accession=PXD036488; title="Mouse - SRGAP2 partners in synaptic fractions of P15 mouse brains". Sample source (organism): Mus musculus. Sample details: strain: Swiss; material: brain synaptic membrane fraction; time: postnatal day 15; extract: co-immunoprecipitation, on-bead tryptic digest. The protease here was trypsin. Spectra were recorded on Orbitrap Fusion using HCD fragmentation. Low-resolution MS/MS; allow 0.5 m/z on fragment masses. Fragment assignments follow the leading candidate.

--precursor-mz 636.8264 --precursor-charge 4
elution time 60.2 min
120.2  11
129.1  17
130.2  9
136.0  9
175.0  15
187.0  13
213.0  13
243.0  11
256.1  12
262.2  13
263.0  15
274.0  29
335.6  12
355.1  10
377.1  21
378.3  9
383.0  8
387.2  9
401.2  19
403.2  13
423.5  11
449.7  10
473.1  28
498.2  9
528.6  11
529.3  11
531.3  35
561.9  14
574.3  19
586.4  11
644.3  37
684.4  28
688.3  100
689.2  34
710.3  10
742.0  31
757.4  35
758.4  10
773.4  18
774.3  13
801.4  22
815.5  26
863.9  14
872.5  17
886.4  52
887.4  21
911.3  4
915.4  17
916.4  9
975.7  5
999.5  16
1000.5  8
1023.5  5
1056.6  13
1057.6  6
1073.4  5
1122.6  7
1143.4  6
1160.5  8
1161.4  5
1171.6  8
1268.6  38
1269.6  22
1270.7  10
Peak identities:
  256.1 y4^2
  387.2 y6^2 +DF
  886.4 y7 +L
  999.5 y8 +I
  1056.6 y9 +G
  1171.6 y10 +D
  586.4 y10^2
  1268.6 y11 +P
  684.4 y12^2 +V
  742.0 y13^2 +D
  815.5 y14^2 +F
  872.5 y15^2 +N
  136.0 b3^2 +RGG
  473.1 b5 +SD
  574.3 b6 +T
  688.3 b7 +N
  801.4 b8 +L
  401.2 b8^2
  915.4 b9 +N
  1160.5 b11-NH3
  243.0 a3
  129.1 a1 or y1-H2O
  773.4 y6 or b15^2
  120.2 F immonium
  689.2 b7 M+1
  887.4 y7 M+1
  916.4 b9 M+1
  1000.5 y8 M+1
  1057.6 y9 M+1
  1161.4 b11-NH3 M+1
  1269.6 y11 M+1
Ranking:
1. RGGSDTNLNFDVPDGILDFHKVK 0.99
Mass error: -0.1 ppm
Explained intensity: 60%
Bonds covered: 15 of 22
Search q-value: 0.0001
Source protein: Transmembrane and coiled-coil domain protein 3 (Tmcc3, Q8R310)
Location: 43-65